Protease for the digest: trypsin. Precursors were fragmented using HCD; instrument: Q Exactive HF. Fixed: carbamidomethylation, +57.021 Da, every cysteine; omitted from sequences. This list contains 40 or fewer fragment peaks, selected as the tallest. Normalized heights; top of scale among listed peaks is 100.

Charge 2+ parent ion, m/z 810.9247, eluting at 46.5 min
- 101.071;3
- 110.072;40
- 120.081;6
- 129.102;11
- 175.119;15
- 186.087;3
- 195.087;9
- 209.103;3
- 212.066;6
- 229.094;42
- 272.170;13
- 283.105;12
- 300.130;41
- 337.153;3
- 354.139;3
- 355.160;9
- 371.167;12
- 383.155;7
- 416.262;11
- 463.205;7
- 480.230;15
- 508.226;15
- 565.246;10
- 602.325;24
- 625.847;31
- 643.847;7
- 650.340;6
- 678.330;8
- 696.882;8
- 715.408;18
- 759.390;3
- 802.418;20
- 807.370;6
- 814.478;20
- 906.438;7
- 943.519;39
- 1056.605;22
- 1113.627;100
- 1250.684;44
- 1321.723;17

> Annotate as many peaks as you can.
175.12  y1
416.26  y3
602.33  y5
715.41  y6
814.48  y7
943.52  y8
1056.61  y9
1113.63  y10
1250.68  y11
625.85  y11^2+
1321.72  y12
696.88  y13^2+
229.09  b2
300.13  b3
371.17  b4
508.23  b5
565.25  b6
678.33  b7
807.37  b8
906.44  b9
212.07  b2-NH3
283.11  b3-NH3
354.14  b4-NH3
480.23  a5
650.34  a7
802.42  prec-NH3^2+
186.09  int. NA
195.09  int. HG
209.10  int. AH
101.07  immonium Q
110.07  immonium H

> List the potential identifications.
NNAAHGIEVIGEQLR (prob. 99%)

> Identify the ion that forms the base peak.
m/z 1113.627 is identified as y10, representing the last 10 residues (GIEVIGEQLR), charge 1+.

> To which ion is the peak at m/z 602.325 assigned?
That peak, m/z 602.325, is y5: the last 5 residues (GEQLR), charge 1+.